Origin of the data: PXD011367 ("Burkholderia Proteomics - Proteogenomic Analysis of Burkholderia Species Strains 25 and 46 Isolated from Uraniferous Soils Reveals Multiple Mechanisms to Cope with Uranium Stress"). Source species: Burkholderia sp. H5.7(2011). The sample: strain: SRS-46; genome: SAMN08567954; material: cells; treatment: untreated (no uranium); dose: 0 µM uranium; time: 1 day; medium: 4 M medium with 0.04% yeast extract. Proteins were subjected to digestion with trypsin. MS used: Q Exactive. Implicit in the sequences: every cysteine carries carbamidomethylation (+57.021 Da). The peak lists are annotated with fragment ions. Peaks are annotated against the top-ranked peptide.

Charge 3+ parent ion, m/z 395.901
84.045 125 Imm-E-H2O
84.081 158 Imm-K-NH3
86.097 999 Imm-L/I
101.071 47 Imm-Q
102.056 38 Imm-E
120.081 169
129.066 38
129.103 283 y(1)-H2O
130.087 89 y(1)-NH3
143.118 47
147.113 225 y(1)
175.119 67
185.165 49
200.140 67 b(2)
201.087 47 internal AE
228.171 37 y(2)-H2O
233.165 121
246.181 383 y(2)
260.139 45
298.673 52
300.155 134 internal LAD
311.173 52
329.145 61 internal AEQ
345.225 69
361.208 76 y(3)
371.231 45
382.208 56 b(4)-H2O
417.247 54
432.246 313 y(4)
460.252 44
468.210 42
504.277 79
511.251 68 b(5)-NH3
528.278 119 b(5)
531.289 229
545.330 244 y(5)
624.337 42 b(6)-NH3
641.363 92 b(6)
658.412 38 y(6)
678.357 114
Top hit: AKAEQLLADVK (99%)
Mods: none; Molecular formula: C52H92N14O17; Cleavages seen: 7 of 10